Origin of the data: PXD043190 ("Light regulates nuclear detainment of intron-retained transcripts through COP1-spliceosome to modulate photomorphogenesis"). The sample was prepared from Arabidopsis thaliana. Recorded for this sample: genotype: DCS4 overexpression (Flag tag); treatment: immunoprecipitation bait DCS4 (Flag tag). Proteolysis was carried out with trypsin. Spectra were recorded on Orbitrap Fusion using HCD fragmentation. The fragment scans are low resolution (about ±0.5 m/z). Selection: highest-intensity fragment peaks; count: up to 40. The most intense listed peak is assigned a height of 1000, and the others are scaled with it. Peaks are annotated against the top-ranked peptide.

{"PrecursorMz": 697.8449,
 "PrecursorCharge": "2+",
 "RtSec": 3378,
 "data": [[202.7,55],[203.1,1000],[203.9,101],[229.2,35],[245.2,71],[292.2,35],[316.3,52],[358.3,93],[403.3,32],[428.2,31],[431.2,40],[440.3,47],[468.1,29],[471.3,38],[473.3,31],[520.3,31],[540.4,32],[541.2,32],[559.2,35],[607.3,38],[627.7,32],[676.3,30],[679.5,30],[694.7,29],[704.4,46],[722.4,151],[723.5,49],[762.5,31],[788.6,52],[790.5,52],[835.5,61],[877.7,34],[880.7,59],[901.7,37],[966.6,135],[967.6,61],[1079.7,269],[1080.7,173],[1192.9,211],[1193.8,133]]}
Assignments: {"y2": 203.1, "b2": 292.2, "y3": 316.3, "b5": 607.3, "b6-H2O": 704.4, "b6": 722.4, "b6 13C": 723.5, "y7": 788.6, "b8": 966.6, "b8 13C": 967.6, "b9": 1079.7, "b9 13C": 1080.7, "b10": 1192.9, "b10 13C": 1193.8}
Top candidate: YKDEADPFLIPS
Match probability: 0.99
Modified residues: none
Theoretical neutral mass: 1393.6765 Da
Mass error: -0.9 ppm
Protein: (thale cress) hypothetical protein (At3g04470, A0A384KM82)
Neutral mass: 1393.675 Da
Termini: one end was not made by the enzyme
Order not shown by the fragments: Y1-K2, D3-A5, P7-F8, P11-S12